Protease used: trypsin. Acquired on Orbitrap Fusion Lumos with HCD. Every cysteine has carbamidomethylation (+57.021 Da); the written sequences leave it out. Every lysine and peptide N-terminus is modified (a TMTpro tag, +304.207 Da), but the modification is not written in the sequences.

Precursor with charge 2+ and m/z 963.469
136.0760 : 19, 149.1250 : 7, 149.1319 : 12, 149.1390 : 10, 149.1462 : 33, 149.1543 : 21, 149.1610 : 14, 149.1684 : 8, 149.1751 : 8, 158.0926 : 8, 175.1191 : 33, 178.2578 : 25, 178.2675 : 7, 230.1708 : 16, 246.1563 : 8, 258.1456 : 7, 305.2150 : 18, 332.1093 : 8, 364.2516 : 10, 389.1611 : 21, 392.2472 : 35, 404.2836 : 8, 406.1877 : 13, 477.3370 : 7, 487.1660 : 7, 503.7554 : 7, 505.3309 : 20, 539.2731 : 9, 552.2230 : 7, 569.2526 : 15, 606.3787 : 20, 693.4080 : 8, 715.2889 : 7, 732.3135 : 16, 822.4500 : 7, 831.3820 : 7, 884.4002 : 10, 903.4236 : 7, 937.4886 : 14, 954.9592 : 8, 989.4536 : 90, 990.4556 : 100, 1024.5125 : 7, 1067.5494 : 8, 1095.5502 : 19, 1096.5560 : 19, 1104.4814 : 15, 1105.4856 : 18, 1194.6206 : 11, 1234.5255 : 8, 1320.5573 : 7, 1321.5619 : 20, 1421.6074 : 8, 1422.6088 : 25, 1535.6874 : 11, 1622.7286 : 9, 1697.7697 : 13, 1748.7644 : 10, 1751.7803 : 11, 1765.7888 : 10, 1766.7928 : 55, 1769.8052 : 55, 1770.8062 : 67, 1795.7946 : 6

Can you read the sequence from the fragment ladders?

The 2+ precursor at m/z 963.469 corresponds to a neutral mass of 1924.923 Da.

Stepping through the y ions from the C-terminus, beginning from water plus a proton (19.018):
y1 175.1191: +156.1013 = R
y2 246.1563: +71.0372 = A
y3 406.1877: +160.0314 = C(+57.02)
y4 569.2526: +163.0649 = Y
y5 732.3135: +163.0609 = Y
y6 831.3820: +99.0685 = V
y8 989.4536: +158.0716 = maybe A + S, or G + T; order not shown
y9 1104.4814: +115.0278 = D
y11 1320.5573: +216.0759 = maybe D + T, or E + S; order not shown
y12 1421.6074: +101.0501 = T
What is left from the last y ion to MH+: 504.32 = maybe L/I + S, or T + V, after taking off the terminal +304.21; order not shown

b series, read from the N-terminus, starting from a proton (1.007):
b1 392.2472: +391.2399 = S with the terminal +304.21
b2 505.3309: +113.0837 = L/I
b3 606.3787: +101.0478 = T
b4 693.4080: +87.0293 = S
b5 822.4500: +129.0420 = E
b6 937.4886: +115.0386 = D
b7 1024.5125: +87.0239 = S
b8 1095.5502: +71.0377 = A
b9 1194.6206: +99.0704 = V

Matched peptide: SLTSEDSAVYYCAR. Calculated mass: 1924.916 Da. The ladders do not distinguish L from I.

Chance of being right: 99%
Matched peaks:
imm Y: 136.0760
y1-NH3: 158.0926
y1: 175.1191
y2: 246.1563
internal SAV: 258.1456
tag ion: 305.2150
internal SED: 332.1093
a1: 364.2516
y3-NH3: 389.1611
b1: 392.2472
y3: 406.1877
a2: 477.3370
internal YYC: 487.1660
b2: 505.3309
y4-NH3: 552.2230
y4: 569.2526
b3: 606.3787
b4: 693.4080
y5-NH3: 715.2889
y5: 732.3135
b5: 822.4500
y6: 831.3820
b6: 937.4886
precursor-NH3++: 954.9592
y8: 989.4536
y8 13C: 990.4556
b7: 1024.5125
a8: 1067.5494
b8: 1095.5502
b8 13C: 1096.5560
y9: 1104.4814
y9 13C: 1105.4856
b9: 1194.6206
y11: 1320.5573
y12: 1421.6074